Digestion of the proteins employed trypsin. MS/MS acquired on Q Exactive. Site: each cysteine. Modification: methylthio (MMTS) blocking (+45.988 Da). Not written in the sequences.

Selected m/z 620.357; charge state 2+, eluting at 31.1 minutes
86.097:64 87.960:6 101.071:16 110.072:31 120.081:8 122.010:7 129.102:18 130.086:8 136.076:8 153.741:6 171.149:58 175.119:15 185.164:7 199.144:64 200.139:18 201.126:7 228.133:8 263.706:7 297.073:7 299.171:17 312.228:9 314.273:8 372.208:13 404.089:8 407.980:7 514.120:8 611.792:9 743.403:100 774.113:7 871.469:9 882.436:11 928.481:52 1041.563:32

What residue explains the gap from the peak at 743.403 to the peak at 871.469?
Subtraction gives 128.066, which matches the residue mass of glutamine (Q) (128.059).

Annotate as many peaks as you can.
175.119 y1 | 743.403 y6 | 372.208 y6++ | 871.469 y7 | 928.481 y8 | 1041.563 y9 | 199.144 b2 | 312.228 b3 | 171.149 a2 | 299.171 int(LGQ) | 86.097 immonium L/I | 101.071 immonium Q

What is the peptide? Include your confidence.
VVLGQPLEQTR
Confidence: very strong, 99%
Close rivals: none in contention

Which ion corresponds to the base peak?
The peak at m/z 743.403 comes from y6, that is, the last 6 residues (PLEQTR), charge 1+.

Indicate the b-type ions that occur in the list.
b2 and b3.

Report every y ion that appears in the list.
y1, y6, y7, y8 and y9.